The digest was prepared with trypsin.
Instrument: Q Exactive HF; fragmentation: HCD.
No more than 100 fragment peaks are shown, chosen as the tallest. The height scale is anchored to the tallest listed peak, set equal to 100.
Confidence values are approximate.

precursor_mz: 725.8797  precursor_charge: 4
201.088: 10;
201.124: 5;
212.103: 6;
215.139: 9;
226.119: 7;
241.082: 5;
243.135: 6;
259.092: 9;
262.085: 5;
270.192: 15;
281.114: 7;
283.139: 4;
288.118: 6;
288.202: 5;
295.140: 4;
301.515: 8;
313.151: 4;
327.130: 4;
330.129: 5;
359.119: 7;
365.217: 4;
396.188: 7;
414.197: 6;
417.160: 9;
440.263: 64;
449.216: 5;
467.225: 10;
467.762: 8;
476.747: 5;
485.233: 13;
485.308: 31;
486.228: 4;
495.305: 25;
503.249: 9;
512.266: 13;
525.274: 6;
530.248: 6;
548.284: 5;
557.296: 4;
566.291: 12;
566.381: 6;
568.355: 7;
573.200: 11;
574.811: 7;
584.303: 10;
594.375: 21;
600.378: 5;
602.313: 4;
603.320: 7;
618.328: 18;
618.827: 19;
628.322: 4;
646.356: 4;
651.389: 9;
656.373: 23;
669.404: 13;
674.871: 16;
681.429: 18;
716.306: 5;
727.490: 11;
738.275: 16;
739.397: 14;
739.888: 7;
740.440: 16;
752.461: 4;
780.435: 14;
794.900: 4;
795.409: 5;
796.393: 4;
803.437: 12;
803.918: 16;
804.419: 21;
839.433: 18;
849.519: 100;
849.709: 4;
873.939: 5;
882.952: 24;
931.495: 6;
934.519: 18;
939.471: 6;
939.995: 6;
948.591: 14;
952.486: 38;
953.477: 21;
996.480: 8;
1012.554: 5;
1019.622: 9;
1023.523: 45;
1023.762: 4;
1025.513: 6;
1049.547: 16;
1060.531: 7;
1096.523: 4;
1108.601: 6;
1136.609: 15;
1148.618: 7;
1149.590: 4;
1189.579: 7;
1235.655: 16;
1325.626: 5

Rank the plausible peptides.
RLPQVGEGDALSAEEISVDGHATKPPAR - 0.99

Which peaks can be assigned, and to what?
440.263: y4, 568.355: y5, 669.404: y6, 740.440: y7, 934.519: y9, 467.762: y9²⁺, 1049.547: y10, 525.274: y10²⁺, 1148.618: y11, 574.811: y11²⁺, 1235.655: y12, 618.328: y12²⁺, 674.871: y13²⁺, 739.397: y14²⁺, 803.918: y15²⁺, 839.433: y16²⁺, 882.952: y17²⁺, 270.192: b2, 495.305: b4, 594.375: b5, 651.389: b6, 780.435: b7, 952.486: b9, 476.747: b9²⁺, 1023.523: b10, 512.266: b10²⁺, 1136.609: b11, 566.291: y11-NH3²⁺, 794.900: y15-H2O²⁺, 795.409: y15-NH3²⁺, 873.939: y17-H2O²⁺, 603.320: b12-H2O²⁺, 566.381: a5, 201.088: int(AE), 201.124: int(LS), 215.139: int(EI-CO), 226.119: int(PQ), 241.082: int(EE-H2O), 243.135: int(EI), 259.092: int(EE), 288.118: int(SAE), 330.129: int(AEE), 359.119: int(GEGD), 414.197: int(QVGE), 417.160: int(SAEE), 618.827: y12²⁺ 13C, 804.419: y15²⁺ 13C
Likely also present: C(cam)TEEQFPAAELR/2 at m/z 725.84, with 262.085: b2, 288.202: y2, 656.373: y6, 803.437: y7, 931.495: y8, 1189.579: y10